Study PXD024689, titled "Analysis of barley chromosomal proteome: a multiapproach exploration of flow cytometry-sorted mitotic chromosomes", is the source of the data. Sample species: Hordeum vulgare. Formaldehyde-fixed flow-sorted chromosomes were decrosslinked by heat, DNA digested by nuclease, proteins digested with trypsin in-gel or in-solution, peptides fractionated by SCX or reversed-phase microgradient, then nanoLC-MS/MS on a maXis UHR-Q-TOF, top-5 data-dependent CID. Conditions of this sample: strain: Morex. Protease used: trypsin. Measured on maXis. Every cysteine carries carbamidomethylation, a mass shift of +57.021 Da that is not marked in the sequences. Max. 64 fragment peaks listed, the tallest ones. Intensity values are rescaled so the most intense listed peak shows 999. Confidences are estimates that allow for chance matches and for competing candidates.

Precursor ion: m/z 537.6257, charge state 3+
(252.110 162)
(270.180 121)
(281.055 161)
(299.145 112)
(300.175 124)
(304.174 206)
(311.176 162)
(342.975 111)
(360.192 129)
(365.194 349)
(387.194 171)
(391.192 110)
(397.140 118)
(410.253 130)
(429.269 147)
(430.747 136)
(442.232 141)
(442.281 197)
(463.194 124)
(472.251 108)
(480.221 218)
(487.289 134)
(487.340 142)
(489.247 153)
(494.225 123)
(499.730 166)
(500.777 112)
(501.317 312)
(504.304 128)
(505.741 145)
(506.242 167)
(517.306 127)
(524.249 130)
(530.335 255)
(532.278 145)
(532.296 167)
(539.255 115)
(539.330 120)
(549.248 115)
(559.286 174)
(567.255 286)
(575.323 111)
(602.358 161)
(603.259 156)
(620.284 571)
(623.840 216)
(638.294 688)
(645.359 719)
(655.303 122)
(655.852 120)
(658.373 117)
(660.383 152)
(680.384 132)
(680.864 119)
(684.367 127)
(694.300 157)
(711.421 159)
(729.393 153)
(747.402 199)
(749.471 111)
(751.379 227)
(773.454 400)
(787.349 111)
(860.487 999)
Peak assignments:
- 860.487: y7
- 645.359: y5
- 638.294: b6
- 620.284: b6-18
- 773.454: y6
- 365.194: b3
- 567.255: b5
- 530.335: y4
- 751.379: b7
- 480.221: b4
- 623.840: y11^2+
- 252.110: b2
- 430.747: y7^2+
- 487.289: y8^2+
- 680.384: y12^2+
- 463.194: b4-17
- 549.248: b5-18
Rank 1: NHLDSALSKDRLEI
Conf.: 99%
Mods: none
Formula: C68H115N21O24
Calculated monoisotopic mass: 1609.8424 Da
Precursor mass error: +8.0 ppm
Intensity explained: 46%
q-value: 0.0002
Residues whose order the peaks leave open: N1-H2, R11-I14